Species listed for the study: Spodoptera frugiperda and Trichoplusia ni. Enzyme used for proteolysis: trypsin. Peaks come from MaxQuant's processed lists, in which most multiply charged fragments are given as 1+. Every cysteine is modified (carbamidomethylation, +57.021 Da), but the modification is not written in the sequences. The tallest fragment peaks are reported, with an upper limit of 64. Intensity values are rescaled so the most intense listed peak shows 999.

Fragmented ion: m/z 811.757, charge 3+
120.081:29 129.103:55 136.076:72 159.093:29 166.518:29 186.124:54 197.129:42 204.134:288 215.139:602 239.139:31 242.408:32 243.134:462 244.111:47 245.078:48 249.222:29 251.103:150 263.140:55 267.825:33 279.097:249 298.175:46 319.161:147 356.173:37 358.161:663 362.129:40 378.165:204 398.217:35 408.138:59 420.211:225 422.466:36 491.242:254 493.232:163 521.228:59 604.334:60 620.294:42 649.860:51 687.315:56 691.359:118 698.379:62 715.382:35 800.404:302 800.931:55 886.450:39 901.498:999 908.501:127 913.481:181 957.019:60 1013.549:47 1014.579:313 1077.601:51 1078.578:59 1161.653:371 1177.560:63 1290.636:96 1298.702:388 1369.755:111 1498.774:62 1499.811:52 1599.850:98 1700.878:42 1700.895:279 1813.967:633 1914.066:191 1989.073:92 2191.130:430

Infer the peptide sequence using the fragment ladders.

Charge 3+ and m/z 811.757 put the neutral mass of the precursor at 2432.249 Da.

For the y series, read from the C-terminus and start from water plus a proton (19.018):
y2 204.134: +185.116 = a gap that may be G + K (this step gives no order)
y3 319.161: +115.027 = D
y4 420.211: +101.050 = T
y5 491.242: +71.031 = A
y6 604.334: +113.092 = L/I
y7 691.359: +87.025 = S
y9 901.498: +210.139 = a gap that may be L/I + P (this step gives no order)
y10 1014.579: +113.081 = L/I
y11 1161.653: +147.074 = F
y12 1298.702: +137.049 = H
y13 1369.755: +71.053 = A
y15 1599.850: +230.095 = a gap that may be E + T, or M + V (this step gives no order)
y16 1700.878: +101.028 = T
y17 1813.967: +113.089 = L/I
y 2191.130: +377.163 = unidentified residues
Spacing between the final y ion and MH+: 242.13 = a gap that may be E + L/I, or K + N (this step gives no order)

From a start of one proton (1.007), the b ions read from the N-terminal end:
b2 243.134: +242.127 = a gap that may be E + L/I, or K + N (this step gives no order)
b3 358.161: +115.027 = D
b4 521.228: +163.067 = Y
b5 620.294: +99.066 = V

Combined: [242.127 Da]DYVLT[230.095 Da]AHFL[210.139 Da]SLATD[185.116 Da]. These steps give only the mass of each gap. Read L as L or I.

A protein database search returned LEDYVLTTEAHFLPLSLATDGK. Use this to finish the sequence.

LE accounts for the 242.127 gap (calc. 242.127).
TE accounts for the 230.095 gap (calc. 230.090).
PL accounts for the 210.139 gap (calc. 210.137).
GK accounts for the 185.116 gap (calc. 185.116).
Total: 2432.248 Da calculated, 2432.249 Da from the precursor.

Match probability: 0.99
Fragment matches: 120.081 F immonium, 129.103 y1-H2O, 136.076 Y immonium, 186.124 y2-H2O, 204.134 y2, 215.139 a2, 243.134 b2, 245.078 int ED, 251.103 int DY-CO, 263.140 int YV, 279.097 int DY, 298.175 int PLS, 319.161 y3, 356.173 int AHF, 358.161 b3, 378.165 int DYV, 398.217 int HFL, 408.138 int EDY, 420.211 y4, 491.242 y5, 493.232 a4, 521.228 b4, 604.334 y6, 620.294 b5, 649.860 y12²⁺, 691.359 y7, 901.498 y9, 957.019 y18²⁺, 1014.579 y10, 1161.653 y11, 1298.702 y12, 1369.755 y13, 1498.774 y14, 1599.850 y15, 1700.878 y16, 1813.967 y17, 2191.130 y20